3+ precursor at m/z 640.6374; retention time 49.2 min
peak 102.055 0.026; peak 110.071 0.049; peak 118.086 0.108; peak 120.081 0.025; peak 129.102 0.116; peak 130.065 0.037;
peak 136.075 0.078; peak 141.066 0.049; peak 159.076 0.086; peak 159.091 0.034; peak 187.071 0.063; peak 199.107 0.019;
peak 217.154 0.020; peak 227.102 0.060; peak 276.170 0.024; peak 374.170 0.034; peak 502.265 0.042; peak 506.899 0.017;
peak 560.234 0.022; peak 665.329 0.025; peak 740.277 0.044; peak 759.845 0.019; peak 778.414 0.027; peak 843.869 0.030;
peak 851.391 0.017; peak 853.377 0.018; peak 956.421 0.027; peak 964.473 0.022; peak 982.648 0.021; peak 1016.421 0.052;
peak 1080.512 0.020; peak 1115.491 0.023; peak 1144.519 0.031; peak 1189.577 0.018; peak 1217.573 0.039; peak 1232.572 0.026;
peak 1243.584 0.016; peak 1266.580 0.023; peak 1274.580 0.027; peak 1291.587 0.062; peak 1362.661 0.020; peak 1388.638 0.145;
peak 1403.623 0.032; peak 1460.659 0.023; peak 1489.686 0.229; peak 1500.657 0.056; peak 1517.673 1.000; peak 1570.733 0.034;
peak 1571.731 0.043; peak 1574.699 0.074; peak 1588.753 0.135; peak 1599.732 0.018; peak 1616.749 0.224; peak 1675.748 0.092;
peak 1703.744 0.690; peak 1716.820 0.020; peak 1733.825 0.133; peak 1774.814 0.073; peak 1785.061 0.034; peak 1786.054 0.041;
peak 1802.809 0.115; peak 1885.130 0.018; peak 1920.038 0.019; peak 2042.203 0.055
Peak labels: y1 +V at 118.086; y2 +V at 217.154; y9 at 956.421; y11 +YI at 1232.572; y15 at 1733.825; b2 +GE at 187.071; b5 +PEF at 560.234; b7 +KY at 851.391; b8 +I at 964.473; b11 +GNM at 1266.580; b13 +HG at 1460.659; b14 +N at 1574.699; b15 +E at 1703.744; b16 +V at 1802.809; b15-NH3^2+ at 843.869; a2 at 159.076; a15 at 1675.748; a16 at 1774.814; int PEF at 374.170; int PEFK at 502.265; int PEFKY at 665.329; int PEFKYI at 778.414; imm(E) at 102.055; imm(H) at 110.071; imm(F) at 120.081; imm(Y) at 136.075
Sequence: GEPEFKYIGNMHGNEVV - 99%
Elemental formula: C85H126N22O27S; Error: +1.1 ppm; Matched intensity: 40%; Residues the ladder does not order: G1-E2, P3-F5, G9-M11, H12-G13

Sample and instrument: This one is from Bos taurus. Take into account that no protease digestion was applied to these peptides.